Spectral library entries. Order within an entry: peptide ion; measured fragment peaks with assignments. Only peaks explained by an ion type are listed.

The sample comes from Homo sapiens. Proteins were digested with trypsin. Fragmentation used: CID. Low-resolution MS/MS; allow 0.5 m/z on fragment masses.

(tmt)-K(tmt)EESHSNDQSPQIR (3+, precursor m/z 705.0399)
693.53/100 b8++
728.41/50 y6
1044.59/27 y9
757.61/21 b9++
578.83/18 b6++
513.42/17 y4
711.42/17 y6-NH3
957.55/17 y8
845.53/16 b3
535.37/15 b5++
358.83/13 b2++
600.54/13 y5
801.17/12 b10++
1252.72/12 b7-H2O
635.13/12 y11++
423.31/11 b3++
1045.57/11 y9 iso1
914.38/10 b4-H2O
843.46/9 y7
Assignment confidence: 99%